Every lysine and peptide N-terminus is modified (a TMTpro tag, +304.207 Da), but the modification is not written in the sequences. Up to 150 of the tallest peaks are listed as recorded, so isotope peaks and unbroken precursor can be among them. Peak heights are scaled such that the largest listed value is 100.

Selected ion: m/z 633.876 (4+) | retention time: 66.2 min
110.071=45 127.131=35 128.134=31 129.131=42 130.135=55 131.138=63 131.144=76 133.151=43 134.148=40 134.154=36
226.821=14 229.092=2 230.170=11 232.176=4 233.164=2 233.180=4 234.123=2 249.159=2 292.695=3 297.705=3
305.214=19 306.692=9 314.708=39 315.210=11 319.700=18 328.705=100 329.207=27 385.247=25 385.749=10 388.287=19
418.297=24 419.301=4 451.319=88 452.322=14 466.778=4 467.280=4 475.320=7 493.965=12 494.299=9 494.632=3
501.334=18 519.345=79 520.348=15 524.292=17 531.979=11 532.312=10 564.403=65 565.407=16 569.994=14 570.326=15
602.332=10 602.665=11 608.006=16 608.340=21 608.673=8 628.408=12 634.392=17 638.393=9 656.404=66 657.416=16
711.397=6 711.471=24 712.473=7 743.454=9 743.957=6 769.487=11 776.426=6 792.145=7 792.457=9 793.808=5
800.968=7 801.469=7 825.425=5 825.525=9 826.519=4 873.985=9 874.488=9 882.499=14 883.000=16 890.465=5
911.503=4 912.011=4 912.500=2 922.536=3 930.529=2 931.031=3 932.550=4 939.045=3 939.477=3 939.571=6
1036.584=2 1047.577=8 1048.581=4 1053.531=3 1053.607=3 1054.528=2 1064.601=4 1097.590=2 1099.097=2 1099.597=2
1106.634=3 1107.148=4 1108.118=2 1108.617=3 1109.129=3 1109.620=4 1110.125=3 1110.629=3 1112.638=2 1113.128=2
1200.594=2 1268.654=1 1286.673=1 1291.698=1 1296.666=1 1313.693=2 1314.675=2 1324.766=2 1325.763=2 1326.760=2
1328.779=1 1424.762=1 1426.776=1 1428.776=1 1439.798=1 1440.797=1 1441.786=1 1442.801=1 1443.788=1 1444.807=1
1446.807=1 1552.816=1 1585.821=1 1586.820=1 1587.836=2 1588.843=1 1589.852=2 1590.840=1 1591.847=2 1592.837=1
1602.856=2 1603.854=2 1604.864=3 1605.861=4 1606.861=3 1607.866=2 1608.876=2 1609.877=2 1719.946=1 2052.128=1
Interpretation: LTHIYDKNNNFLK [0.99]
Modified residues: only the fixed ones
Cleavages seen: 12 of 12
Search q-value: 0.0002
Labelled peaks: 328.71 -> b(3)++ | 451.32 -> y(1) | 519.35 -> b(2) | 131.14 -> tag reporter | 656.40 -> b(3) | 564.40 -> y(2) | 131.14 -> tag reporter | 130.14 -> tag reporter | 110.07 -> immonium H | 133.15 -> tag reporter | 129.13 -> tag reporter | 134.15 -> tag reporter | 134.15 -> tag reporter | 127.13 -> tag reporter | 128.13 -> tag reporter | 329.21 -> b(3)++ M+1 | 385.25 -> b(4)++ | 418.30 -> b(1) | 711.47 -> y(3) | 608.34 -> b(10)+++ M+1 | 305.21 -> whole tag | 501.33 -> b(2)-H2O | 319.70 -> b(3)-H2O++ | 524.29 -> b(6)++ | 608.01 -> b(10)+++ | 565.41 -> y(2) M+1 | 883.00 -> y(9)++ M+1 | 570.33 -> b(9)+++ M+1 | 520.35 -> b(2) M+1 | 452.32 -> y(1) M+1 | 882.50 -> y(9)++ | 569.99 -> b(9)+++ | 628.41 -> a(3) | 493.97 -> b(7)+++ | 769.49 -> b(4) | 531.98 -> b(8)+++ | 532.31 -> b(8)+++ M+1 | 385.75 -> b(4)++ M+1 | 494.30 -> b(7)+++ M+1 | 873.99 -> y(9)-NH3++ | 792.46 -> y(8)-NH3++ | 743.45 -> y(7)++ | 638.39 -> b(3)-H2O | 874.49 -> y(9)-NH3++ M+1 | 608.67 -> b(10)+++ M+2 | 1047.58 -> b(6) | 712.47 -> y(3) M+1 | 801.47 -> y(8)++ M+1 | 800.97 -> y(8)++ | 776.43 -> int. DKNN | 711.40 -> int. YDK | 743.96 -> y(7)++ M+1 | 466.78 -> b(5)++ | 911.50 -> b(10)++ | 419.30 -> b(1) M+1 | 912.01 -> b(10)++ M+1 | 1048.58 -> b(6) M+1 | 467.28 -> b(5)++ M+1 | 932.55 -> b(5) | 939.05 -> y(10)++ | 494.63 -> b(7)+++ M+2 | 931.03 -> y(10)-NH3++ M+1 | 922.54 -> y(5)-NH3 | 1053.61 -> y(6) | 930.53 -> y(10)-NH3++ | 229.09 -> int. NN

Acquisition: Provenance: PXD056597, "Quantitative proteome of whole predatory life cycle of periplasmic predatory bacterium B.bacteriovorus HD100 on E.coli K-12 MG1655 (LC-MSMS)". Organism: Bdellovibrio bacteriovorus HD100. Experimental condition: strain: HD100 and K-12 MG1655; material: cell pellet; genotype: wild type; medium: Ca/HEPES buffer. The proteins underwent trypsin digestion. The spectra were recorded on Orbitrap Fusion Lumos.